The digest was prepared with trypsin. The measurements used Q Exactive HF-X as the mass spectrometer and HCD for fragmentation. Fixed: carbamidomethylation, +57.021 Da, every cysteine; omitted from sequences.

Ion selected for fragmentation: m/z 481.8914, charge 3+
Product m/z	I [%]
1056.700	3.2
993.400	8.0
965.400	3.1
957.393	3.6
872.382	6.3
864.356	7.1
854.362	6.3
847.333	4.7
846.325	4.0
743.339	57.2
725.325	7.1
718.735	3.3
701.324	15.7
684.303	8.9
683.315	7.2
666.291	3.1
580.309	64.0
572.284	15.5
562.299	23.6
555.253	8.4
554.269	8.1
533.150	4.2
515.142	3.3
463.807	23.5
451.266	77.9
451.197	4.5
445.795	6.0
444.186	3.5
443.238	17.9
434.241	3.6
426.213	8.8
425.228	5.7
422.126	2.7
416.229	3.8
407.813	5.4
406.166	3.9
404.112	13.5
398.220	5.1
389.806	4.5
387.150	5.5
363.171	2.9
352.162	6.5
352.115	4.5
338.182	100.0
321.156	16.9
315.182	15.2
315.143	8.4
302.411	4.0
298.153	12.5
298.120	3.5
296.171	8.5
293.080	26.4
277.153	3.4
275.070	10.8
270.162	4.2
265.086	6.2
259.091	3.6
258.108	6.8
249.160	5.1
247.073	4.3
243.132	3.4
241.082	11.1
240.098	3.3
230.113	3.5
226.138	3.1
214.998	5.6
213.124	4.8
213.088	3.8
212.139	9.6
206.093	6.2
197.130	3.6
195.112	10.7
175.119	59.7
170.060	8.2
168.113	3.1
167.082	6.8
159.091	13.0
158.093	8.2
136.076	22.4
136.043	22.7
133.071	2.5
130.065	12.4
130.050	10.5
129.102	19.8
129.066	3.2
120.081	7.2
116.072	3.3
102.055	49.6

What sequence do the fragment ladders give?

A precursor at m/z 481.8914 with charge 3+ means a neutral mass of 1442.652 Da.

From the C-terminus, the y series, with water plus one proton (19.018) as its origin:
y1 175.119: +156.101 = R
y2 338.182: +163.063 = Y
y3 451.266: +113.084 = L/I
y4 580.309: +129.043 = E
y5 743.339: +163.030 = M(+31.99)
y6 872.382: +129.043 = E
The gap from the last y ion to the whole peptide (MH+) is 571.28, which corresponds to a gap (residues unknown)

b series, reading in from the N-terminus, initial value a proton (1.007):
b2 315.182: +314.175 = possibly K + W
b3 443.238: +128.056 = Q
b4 572.284: +129.046 = E
b5 701.324: +129.040 = E
b6 864.356: +163.032 = M(+31.99)
b7 993.400: +129.044 = E
Subtracting water and the last b ion from MH+: 432.25 = a gap (residues unknown)

From these steps alone: (314.175 Da)QEEM[Dioxidation]ELYR. Read L as L or I.

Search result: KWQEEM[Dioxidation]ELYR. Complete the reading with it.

Gap 314.175 -> KW (314.174)
The whole peptide comes to 1442.650 Da, against 1442.652 measured.

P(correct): 0.90
Peak annotations: y2+ = 338.182 | y3+ = 451.266 | y4+ = 580.309 | y1+ = 175.119 | y5+ = 743.339 | imm(E) = 102.055 | internal-EM[Dioxidation] = 293.080 | y4-H2O+ = 562.299 | imm(Y) = 136.076 | b3+ = 443.238 | y2-NH3+ = 321.156 | b5+ = 701.324 | b4+ = 572.284 | b2+ = 315.182 | internal-EEM[Dioxidation]-H2O = 404.112 | imm(W) = 159.091 | b2-NH3+ = 298.153 | internal-EE-H2O = 241.082 | internal-EM[Dioxidation]-H2O = 275.070 | b5-NH3+ = 684.303 | b3-NH3+ = 426.213 | internal-WQ = 315.143 | b4-NH3+ = 555.253 | b2++ = 158.093 | b4-H2O+ = 554.269 | b7+ = 993.400 | b5-H2O+ = 683.315 | b6+ = 864.356 | y5-H2O+ = 725.325 | internal-QE = 258.108 | y6+ = 872.382 | internal-EM[Dioxidation]-CO = 265.086 | b3-H2O+ = 425.228 | internal-QEE = 387.150 | internal-LY-CO = 249.160 | b6-NH3+ = 847.333 | internal-M[Dioxidation]EL = 406.166 | internal-EE = 259.091 | y3-NH3+ = 434.241 | internal-QE-CO = 230.113 | internal-WQE = 444.186 | internal-EL = 243.132 | internal-LY = 277.153 | internal-QE-H2O = 240.098 | a7+ = 965.400 | y3++ = 226.138 | y5-H2O++ = 363.171 | internal-EEM[Dioxidation] = 422.126